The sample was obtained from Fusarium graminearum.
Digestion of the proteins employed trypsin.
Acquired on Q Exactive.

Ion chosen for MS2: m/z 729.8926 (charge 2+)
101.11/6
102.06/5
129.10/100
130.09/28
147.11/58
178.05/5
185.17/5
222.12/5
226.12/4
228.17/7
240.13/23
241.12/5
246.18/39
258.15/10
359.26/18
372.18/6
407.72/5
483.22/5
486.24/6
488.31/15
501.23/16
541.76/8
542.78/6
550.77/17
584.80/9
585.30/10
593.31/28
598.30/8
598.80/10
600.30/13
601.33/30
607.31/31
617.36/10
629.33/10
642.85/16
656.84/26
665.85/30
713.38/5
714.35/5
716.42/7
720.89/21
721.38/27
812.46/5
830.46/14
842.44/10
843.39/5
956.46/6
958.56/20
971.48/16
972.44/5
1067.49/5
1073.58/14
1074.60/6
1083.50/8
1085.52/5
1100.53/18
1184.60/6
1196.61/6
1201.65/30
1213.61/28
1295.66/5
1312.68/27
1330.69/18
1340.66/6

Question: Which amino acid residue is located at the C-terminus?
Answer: Lysine (K)

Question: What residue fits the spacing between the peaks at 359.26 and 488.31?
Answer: Delta = 129.05; match: glutamate (E) (residue mass 129.04).

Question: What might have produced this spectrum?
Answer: KEGADKNVEELVK (99%)

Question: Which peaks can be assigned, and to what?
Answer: a1 101.11, imm(E) 102.06, y1-H2O 129.10, y1-NH3 130.09, y1 147.11, y2-H2O 228.17, b2-H2O 240.13, b2-NH3 241.12, y2 246.18, b2 258.15, y3 359.26, internal EEL 372.18, b5-H2O 483.22, y4 488.31, b5 501.23, b10-H2O++ 541.76, b10++ 550.77, b11-H2O++ 598.30, b11-NH3++ 598.80, y11++ 601.33, b11++ 607.31, y5 617.36, b6 629.33, b12++ 656.84, y12++ 665.85, y6 716.42, p-H2O++ 720.89, p-NH3++ 721.38, y7-H2O 812.46, y7 830.46, b8 842.44, y8 958.56, b9 971.48, y9 1073.58, b10-NH3 1083.50, b10 1100.53, y11 1201.65, b11 1213.61, b12-NH3 1295.66, b12 1312.68, y12 1330.69